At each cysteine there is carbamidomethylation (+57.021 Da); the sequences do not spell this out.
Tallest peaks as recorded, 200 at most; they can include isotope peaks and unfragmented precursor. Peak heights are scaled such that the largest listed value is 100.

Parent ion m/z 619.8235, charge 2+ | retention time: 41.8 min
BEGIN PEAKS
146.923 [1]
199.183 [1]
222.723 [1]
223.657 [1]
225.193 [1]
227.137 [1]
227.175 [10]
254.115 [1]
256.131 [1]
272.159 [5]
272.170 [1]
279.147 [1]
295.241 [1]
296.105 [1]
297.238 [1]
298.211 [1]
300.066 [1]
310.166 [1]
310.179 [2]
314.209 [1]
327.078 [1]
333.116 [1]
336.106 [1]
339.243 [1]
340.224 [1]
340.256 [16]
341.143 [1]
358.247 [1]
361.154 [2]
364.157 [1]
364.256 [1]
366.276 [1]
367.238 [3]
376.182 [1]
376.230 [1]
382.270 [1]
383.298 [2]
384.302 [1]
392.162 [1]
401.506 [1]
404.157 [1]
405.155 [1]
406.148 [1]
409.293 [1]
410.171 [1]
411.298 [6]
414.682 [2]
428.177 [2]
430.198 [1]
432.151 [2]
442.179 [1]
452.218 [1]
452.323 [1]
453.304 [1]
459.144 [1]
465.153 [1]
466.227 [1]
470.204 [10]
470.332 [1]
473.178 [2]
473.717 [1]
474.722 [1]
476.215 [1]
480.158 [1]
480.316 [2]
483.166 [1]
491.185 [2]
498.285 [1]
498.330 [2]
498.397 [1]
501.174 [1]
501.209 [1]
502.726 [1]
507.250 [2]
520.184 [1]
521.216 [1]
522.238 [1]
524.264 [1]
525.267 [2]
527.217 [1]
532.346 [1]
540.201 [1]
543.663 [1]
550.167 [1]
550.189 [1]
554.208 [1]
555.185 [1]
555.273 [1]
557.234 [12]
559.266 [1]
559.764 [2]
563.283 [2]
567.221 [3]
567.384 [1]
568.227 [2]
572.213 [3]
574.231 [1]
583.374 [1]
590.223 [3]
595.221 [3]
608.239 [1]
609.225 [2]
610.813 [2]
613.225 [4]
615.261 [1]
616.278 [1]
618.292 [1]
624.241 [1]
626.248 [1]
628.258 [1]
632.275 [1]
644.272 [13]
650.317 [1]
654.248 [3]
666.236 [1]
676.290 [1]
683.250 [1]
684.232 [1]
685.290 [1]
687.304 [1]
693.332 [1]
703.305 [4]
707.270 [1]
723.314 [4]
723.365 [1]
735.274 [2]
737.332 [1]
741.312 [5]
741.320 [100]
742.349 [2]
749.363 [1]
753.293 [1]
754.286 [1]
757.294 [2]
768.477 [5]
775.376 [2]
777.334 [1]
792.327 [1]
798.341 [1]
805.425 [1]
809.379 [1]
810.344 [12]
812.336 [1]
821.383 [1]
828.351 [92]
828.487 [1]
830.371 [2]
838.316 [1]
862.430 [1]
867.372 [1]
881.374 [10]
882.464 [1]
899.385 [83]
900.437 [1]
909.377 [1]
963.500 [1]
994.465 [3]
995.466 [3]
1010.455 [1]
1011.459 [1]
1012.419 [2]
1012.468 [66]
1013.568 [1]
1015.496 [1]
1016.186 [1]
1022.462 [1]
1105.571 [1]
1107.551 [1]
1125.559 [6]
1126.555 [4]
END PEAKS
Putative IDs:
* LLLASPSSCYK, probability 0.99
Mass error: -4.2 ppm; Cleavages seen: 9 of 10; Protein: Protein-arginine deiminase (PADI6, A0AAA9TGP5); Position in protein: 496-506; Neutral mass: 1237.632 Da
Interpreted peaks:
199.18 a2
227.18 b2
256.13 int. ASP
272.16 int. LAS
298.21 int. LLA
310.18 y2
340.26 b3
383.30 a4
411.30 b4
414.68 y7²⁺
432.15 int. PSSC
470.20 y3
470.33 a5
480.32 b5-H2O
498.33 b5
540.20 y4-NH3
557.23 y4
563.28 y10²⁺
595.22 int. PSSCY
610.81 parent-H2O²⁺
626.25 y5-H2O
644.27 y5
723.31 y6-H2O
741.32 y6
810.34 y7-H2O
828.35 y7
881.37 y8-H2O
899.39 y8
994.47 y9-H2O
995.47 y9-NH3
1012.47 y9
1107.55 y10-H2O
1125.56 y10
1126.56 y10 M+1

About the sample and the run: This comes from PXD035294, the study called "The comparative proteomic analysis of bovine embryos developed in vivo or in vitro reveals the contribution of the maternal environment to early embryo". Sampled organism(s): Bos taurus. Sample details: material: pool of 4 embryos; time: 8-12 cell stage. The enzyme used for digestion was trypsin. Run on timsTOF.